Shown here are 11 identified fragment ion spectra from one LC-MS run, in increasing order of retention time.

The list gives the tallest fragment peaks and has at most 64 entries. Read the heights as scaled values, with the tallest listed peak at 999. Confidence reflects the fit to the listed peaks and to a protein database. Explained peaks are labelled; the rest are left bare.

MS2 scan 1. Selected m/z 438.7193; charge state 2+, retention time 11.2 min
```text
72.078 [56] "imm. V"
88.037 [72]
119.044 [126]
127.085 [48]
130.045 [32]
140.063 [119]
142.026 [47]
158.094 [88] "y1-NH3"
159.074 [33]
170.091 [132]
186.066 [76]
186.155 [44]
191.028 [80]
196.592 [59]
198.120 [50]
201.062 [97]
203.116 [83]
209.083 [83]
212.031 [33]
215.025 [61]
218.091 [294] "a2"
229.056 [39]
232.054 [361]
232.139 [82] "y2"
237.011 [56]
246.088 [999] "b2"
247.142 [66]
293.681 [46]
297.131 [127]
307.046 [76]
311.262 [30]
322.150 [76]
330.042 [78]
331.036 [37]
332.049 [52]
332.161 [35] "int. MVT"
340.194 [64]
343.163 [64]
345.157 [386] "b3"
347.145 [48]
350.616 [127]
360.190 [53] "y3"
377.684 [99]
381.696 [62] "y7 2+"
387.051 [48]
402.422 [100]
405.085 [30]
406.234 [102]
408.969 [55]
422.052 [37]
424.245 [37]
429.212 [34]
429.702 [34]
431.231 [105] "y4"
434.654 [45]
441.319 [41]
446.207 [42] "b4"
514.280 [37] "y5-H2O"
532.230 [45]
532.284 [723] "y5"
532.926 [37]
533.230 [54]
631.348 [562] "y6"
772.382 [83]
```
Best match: NMVTAQGR [0.98]
PTMs: none; Elemental formula: C34H61N13O12S; Monoisotopic mass: 875.4283 Da; Error: -4.9 ppm; Intensity explained: 50%; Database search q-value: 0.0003

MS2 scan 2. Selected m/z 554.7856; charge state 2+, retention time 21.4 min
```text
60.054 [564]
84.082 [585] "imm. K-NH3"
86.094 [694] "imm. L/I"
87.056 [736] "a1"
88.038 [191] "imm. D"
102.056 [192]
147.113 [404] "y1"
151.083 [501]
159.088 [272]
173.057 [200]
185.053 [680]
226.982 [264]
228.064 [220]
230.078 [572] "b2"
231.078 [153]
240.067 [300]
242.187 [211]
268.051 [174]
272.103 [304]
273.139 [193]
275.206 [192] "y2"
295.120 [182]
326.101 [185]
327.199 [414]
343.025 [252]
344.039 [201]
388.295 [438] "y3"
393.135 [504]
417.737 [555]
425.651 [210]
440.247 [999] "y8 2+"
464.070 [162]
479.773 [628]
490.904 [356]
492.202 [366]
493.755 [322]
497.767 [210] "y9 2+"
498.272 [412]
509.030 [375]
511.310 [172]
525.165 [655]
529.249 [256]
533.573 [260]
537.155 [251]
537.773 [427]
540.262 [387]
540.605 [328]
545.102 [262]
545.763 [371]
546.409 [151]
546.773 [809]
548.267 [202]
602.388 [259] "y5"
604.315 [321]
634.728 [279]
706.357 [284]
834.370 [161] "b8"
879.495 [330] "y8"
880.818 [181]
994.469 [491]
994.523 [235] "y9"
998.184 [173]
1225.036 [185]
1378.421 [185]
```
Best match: NDGGYDVIKK [0.99]
PTMs: none; Elemental formula: C48H77N13O17; Monoisotopic mass: 1107.5560 Da; Error: +0.5 ppm; Intensity explained: 27%; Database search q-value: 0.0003; From protein: Glutamine synthetase (L484_004957, W9SA98)

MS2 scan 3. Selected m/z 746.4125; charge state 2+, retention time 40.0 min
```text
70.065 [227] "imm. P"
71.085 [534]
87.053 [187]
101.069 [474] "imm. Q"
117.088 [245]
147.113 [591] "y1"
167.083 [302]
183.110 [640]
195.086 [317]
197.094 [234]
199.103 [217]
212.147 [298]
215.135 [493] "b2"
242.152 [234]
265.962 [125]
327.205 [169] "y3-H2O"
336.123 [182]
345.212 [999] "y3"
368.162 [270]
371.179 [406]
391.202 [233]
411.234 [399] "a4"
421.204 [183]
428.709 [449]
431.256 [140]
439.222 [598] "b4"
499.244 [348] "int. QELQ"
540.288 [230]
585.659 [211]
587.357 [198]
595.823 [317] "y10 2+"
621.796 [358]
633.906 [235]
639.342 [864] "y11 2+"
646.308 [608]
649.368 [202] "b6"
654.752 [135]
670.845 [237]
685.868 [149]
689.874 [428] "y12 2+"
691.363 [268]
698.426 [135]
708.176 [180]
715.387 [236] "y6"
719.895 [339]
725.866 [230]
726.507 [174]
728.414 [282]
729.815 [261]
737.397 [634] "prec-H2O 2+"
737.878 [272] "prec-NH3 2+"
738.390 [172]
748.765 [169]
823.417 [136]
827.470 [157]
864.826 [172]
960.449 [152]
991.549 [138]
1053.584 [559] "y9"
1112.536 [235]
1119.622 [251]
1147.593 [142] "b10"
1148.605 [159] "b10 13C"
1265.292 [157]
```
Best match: ITSHPLQELQPTK [0.99]
PTMs: none; Elemental formula: C66H110N18O21; Monoisotopic mass: 1490.8093 Da; Error: +0.8 ppm; Intensity explained: 42%; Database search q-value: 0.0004; From protein: ERBB-3 BINDING PROTEIN 1 (L484_012024, W9R290)

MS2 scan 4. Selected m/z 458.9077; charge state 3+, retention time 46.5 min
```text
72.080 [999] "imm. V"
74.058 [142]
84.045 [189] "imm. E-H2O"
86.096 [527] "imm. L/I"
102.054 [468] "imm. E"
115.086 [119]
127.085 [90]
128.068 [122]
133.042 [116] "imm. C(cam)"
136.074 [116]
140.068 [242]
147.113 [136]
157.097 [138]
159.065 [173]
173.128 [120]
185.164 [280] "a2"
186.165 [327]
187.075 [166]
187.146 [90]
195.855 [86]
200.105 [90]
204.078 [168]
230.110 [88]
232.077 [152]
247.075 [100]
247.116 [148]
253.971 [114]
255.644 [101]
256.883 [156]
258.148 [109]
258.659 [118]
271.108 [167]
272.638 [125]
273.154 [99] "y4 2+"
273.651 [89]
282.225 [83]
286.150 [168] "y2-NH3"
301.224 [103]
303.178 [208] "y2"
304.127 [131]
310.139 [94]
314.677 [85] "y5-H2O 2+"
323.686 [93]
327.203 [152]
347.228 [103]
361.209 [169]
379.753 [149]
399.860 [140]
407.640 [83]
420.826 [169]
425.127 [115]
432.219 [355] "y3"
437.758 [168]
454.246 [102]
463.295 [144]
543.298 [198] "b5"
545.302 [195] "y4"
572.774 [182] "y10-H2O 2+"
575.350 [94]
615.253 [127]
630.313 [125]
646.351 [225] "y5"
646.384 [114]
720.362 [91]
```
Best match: VIAC(cam)VGETLEQR [0.90]
PTMs: carbamidomethylation on C4; Elemental formula: C57H99N17O20S; Monoisotopic mass: 1373.6973 Da; Error: +2.9 ppm; Intensity explained: 40%; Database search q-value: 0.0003

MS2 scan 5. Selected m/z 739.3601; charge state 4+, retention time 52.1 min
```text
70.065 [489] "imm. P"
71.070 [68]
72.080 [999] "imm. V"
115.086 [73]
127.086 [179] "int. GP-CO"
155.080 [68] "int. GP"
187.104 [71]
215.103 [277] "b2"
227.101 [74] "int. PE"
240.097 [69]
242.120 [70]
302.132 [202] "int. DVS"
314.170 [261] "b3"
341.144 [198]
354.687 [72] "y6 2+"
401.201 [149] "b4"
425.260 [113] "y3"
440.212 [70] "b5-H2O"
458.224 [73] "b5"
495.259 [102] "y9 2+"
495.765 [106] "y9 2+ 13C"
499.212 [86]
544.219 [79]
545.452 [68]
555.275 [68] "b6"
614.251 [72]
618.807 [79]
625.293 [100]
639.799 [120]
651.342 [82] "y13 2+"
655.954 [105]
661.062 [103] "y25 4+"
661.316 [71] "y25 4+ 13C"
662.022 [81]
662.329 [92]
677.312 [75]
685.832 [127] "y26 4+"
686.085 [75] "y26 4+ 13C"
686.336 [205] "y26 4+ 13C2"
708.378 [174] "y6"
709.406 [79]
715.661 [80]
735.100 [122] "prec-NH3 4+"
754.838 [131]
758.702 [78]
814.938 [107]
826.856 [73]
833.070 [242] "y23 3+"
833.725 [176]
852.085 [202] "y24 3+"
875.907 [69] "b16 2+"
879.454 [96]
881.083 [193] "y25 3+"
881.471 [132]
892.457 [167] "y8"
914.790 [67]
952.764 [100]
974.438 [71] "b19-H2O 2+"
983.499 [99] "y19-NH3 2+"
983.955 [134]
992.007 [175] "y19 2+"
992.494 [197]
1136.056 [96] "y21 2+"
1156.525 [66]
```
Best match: VDVSGPEQC(cam)PEEGRLPSAGPPSPADHLR [0.90]
PTMs: carbamidomethylation on C9; Elemental formula: C124H196N38O44S; Monoisotopic mass: 2953.3988 Da; Error: +4.2 ppm; Intensity explained: 65%; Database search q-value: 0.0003; From protein: L-ascorbate peroxidase (L484_013363, W9QYX9)

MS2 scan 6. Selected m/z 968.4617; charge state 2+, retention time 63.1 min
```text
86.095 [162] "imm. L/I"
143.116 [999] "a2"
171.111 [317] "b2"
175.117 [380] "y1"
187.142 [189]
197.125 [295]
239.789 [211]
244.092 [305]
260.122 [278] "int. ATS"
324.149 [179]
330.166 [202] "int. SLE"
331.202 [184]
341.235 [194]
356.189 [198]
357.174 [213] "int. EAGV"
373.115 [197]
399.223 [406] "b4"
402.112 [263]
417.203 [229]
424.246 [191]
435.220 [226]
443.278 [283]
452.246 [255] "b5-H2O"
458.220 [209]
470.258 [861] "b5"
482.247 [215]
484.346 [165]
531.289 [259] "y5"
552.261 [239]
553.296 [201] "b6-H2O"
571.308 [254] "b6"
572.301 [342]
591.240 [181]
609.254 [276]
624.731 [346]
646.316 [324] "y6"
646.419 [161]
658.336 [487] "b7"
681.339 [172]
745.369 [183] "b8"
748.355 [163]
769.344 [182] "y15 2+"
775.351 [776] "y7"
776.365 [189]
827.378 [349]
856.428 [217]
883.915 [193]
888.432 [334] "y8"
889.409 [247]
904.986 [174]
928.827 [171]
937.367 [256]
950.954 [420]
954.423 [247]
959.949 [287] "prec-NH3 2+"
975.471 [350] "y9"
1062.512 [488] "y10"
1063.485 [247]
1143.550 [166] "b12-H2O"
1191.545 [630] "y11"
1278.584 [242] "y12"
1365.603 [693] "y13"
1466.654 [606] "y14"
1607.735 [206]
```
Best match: GLIDATSSESSLEDEAGVR [0.99]
PTMs: none; Elemental formula: C78H130N22O35; Monoisotopic mass: 1934.9069 Da; Error: +1.0 ppm; Intensity explained: 55%; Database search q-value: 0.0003; From protein: Aspartyl aminopeptidase (L484_002684, W9S8L4)

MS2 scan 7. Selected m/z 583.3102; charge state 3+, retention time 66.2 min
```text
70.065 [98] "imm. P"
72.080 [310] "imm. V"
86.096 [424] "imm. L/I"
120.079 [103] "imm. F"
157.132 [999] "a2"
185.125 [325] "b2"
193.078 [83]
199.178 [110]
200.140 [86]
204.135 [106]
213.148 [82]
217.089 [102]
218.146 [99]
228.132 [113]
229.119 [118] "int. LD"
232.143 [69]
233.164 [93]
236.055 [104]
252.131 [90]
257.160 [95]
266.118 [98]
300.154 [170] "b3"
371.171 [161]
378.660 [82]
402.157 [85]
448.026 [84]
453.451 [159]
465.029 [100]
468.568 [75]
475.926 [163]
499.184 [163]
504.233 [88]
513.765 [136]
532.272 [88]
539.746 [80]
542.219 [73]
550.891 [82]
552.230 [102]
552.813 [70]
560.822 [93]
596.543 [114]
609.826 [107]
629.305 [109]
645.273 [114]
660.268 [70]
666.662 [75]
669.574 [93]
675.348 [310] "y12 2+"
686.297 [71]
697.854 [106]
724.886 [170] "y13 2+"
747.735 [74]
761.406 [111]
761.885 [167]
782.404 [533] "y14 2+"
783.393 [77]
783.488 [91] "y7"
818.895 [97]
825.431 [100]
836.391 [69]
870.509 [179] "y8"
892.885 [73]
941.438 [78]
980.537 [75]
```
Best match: ALDVM(ox)NFASVNGKPIR [0.90]
PTMs: oxidation on M5; Elemental formula: C76H126N22O23S; Monoisotopic mass: 1746.9087 Da; Error: +0.0 ppm; Intensity explained: 43%; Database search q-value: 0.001; From protein: Polyadenylate-binding protein (L484_007218, W9QTQ3)

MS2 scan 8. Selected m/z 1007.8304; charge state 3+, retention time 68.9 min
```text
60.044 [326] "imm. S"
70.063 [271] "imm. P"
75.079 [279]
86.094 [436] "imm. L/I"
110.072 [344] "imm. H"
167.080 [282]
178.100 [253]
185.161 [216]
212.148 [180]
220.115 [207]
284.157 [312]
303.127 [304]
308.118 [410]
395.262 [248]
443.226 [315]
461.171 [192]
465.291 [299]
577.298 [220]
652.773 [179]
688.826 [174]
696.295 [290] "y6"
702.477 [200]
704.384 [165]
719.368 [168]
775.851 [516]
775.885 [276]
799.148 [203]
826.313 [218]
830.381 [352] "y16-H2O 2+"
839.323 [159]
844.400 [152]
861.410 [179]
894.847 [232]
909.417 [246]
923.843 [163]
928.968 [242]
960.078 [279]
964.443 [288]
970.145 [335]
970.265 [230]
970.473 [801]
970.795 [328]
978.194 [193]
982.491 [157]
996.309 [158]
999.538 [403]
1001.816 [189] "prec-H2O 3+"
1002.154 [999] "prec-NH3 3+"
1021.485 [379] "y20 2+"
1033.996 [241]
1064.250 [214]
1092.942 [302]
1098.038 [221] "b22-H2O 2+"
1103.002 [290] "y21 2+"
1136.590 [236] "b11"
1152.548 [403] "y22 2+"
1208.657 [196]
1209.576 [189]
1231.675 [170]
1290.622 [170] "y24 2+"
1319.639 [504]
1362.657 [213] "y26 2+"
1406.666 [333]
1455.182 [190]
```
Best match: IPSSGYIVYGVAHQHTGGLSSTLYGEDGR [0.90]
PTMs: none; Elemental formula: C133H201N37O44; Monoisotopic mass: 3020.4628 Da; Error: +2.2 ppm; Intensity explained: 29%; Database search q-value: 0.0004; From protein: Stress up-regulated Nod 19 protein (L484_011611, W9RZ49)

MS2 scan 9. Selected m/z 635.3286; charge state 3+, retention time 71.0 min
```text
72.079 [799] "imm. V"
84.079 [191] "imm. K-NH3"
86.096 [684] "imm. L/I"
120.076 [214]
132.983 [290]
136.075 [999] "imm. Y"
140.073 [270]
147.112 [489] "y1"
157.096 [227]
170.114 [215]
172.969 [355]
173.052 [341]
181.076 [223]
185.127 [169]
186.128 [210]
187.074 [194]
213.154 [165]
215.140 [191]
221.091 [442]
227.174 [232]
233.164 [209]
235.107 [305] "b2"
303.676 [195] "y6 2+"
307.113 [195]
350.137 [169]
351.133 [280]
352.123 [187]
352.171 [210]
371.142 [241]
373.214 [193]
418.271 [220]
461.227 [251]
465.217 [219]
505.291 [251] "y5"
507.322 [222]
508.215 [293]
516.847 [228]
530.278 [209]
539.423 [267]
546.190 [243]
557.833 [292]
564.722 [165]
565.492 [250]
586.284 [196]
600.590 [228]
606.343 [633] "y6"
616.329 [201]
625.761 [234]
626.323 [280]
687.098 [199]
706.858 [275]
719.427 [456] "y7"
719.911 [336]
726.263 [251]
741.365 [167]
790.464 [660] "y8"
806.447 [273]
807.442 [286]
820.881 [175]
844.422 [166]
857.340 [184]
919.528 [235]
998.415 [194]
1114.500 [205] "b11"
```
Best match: FSVSTYSDAGVALTSTAVK [0.90]
PTMs: none; Elemental formula: C84H134N20O30; Monoisotopic mass: 1902.9575 Da; Error: +3.4 ppm; Intensity explained: 33%; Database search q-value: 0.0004; From protein: Mitochondrial outer membrane protein porin 2 (L484_009397, W9RIY9)

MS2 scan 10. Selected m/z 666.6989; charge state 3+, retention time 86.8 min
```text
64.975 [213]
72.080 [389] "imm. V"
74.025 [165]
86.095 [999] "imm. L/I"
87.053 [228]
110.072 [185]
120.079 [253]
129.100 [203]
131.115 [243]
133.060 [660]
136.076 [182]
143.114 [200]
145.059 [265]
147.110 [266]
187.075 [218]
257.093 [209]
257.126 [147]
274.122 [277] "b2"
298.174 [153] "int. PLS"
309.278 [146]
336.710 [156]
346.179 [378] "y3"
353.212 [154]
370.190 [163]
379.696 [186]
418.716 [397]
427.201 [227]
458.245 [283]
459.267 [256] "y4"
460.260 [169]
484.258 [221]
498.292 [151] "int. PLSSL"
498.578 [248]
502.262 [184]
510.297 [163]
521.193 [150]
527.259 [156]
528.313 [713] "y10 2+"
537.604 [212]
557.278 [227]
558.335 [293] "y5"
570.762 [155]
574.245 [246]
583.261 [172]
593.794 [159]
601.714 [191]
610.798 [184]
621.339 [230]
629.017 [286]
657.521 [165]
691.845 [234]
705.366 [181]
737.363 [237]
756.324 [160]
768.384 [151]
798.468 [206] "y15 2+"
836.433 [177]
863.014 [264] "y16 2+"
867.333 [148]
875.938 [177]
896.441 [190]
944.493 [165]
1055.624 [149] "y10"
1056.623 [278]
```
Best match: IC(cam)EAIDKIPLSSLVIGNR [0.90]
PTMs: carbamidomethylation on C2; Elemental formula: C87H152N24O27S; Monoisotopic mass: 1997.0979 Da; Error: -11.5 ppm; Intensity explained: 28%; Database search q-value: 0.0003

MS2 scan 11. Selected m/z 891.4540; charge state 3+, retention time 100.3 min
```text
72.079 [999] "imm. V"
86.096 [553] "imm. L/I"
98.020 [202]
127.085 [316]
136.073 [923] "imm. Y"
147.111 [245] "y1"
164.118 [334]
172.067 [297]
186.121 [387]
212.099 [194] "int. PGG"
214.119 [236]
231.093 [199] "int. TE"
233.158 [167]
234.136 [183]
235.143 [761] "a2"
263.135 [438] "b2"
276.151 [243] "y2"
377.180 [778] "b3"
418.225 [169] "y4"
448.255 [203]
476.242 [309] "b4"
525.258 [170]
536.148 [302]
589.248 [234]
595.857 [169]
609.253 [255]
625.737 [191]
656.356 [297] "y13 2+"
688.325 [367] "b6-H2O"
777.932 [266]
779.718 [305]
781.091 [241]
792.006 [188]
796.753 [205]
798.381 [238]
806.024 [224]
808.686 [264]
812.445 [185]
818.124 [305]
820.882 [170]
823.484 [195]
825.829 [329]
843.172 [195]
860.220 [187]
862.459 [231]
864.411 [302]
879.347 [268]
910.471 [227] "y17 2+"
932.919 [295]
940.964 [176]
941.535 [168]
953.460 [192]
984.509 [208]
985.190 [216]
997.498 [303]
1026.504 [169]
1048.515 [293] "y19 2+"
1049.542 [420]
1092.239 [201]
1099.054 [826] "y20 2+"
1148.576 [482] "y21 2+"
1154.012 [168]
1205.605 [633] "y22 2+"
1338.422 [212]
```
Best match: VYNVTEFLEEHPGGDEVLLLAAEK [0.90]
PTMs: none; Elemental formula: C121H186N28O40; Monoisotopic mass: 2671.3381 Da; Error: +0.8 ppm; Intensity explained: 46%; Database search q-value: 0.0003; From protein: Cytochrome b5, seed isoform (L484_023457, W9RDL9)

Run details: This one is from Morus alba. Morus alba cell suspension cultures were elicited with methyl-beta-cyclodextrin plus methyl jasmonate to study stilbene biosynthesis. Elicited and control cultures were sampled over a time course, and label-free proteomics was run at 24, 48 and 72 hours alongside RNA-seq used to reannotate the genome. The sample: material: suspension culture cells; extract: total protein, phenol extraction, tryptic digest. Digestion was done with trypsin. Acquired on 6550 iFunnel Q-TOF LC/MS with CID.